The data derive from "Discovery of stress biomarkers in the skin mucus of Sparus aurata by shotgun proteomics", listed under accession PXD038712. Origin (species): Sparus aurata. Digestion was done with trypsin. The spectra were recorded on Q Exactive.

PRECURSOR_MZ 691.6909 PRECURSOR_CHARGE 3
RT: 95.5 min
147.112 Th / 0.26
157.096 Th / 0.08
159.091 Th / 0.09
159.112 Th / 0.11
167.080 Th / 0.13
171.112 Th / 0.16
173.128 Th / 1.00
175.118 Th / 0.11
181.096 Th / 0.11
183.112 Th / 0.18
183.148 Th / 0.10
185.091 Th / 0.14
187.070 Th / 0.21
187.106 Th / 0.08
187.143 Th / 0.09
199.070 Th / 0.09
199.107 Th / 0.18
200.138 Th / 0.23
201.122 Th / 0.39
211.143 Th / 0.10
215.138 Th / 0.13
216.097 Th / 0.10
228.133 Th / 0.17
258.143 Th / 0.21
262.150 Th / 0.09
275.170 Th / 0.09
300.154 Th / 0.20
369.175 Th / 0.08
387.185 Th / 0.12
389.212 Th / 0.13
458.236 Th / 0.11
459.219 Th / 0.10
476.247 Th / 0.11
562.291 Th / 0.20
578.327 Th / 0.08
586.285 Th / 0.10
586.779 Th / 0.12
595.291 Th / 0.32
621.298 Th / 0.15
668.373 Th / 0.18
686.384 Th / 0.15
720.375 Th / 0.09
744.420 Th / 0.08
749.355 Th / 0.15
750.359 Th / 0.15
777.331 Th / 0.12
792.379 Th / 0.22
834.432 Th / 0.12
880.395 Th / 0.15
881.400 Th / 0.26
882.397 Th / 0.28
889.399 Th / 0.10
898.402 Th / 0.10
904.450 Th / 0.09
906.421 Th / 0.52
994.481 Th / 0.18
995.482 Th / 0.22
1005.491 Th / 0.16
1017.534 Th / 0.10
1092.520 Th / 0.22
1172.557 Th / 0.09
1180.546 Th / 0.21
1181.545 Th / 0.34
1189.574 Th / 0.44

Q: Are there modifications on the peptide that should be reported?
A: The answer is no.

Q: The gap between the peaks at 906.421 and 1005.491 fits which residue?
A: The peaks are 99.070 apart, matching valine (V) with residue mass 99.068.

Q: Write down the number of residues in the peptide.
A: Peptide length = 19 residues.

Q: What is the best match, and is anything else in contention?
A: QVFTPLPTPSVNTENSVSR
Chance of being right: 99%

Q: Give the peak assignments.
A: y1 at 175.118 | a2 at 200.138 | b2 at 228.133 | y2 at 262.150 | b4-H2O at 458.236 | b4-NH3 at 459.219 | b4 at 476.247 | y5 at 562.291 | y11-H2O 2+ at 586.285 | y11-NH3 2+ at 586.779 | y11 2+ at 595.291 | b6-H2O at 668.373 | b6 at 686.384 | y7 at 792.379 | y8-NH3 at 889.399 | y8 at 906.421 | y9 at 1005.491 | y10 at 1092.520 | y11-NH3 at 1172.557 | y11 at 1189.574

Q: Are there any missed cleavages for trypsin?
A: The peptide contains none.